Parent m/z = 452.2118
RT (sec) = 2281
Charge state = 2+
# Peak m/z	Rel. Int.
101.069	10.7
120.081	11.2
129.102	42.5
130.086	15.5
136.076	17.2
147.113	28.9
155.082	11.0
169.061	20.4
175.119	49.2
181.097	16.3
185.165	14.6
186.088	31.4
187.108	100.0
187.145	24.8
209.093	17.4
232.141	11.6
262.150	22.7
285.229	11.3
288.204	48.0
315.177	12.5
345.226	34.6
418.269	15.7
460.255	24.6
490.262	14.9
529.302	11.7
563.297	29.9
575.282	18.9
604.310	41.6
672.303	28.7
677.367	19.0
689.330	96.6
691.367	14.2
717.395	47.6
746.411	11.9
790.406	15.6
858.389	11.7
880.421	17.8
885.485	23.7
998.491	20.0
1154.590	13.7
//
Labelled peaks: 175.12 y(1); 232.14 y(2); 345.23 y(3); 460.26 y(4); 575.28 y(5); 689.33 y(6); 672.30 y(6)-NH3; 187.11 a(2)
ID: DVNDDIGR - near certain
Chemical formula: C35H58N12O16 | Theoretical neutral mass: 902.4094 Da | Precursor error: -0.4 ppm | Backbone bonds with an ion: 6 of 7 | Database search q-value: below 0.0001

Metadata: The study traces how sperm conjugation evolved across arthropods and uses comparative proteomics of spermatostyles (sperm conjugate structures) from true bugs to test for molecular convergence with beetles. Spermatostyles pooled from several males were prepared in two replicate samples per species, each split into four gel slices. The sample: organism: Cuerna striata; material: spermatostyles (pooled from several males); extract: SDS-PAGE gel slice, in-gel tryptic digest; fraction: gel slice 2. The digestion used trypsin. These spectra were measured on Orbitrap Fusion Lumos.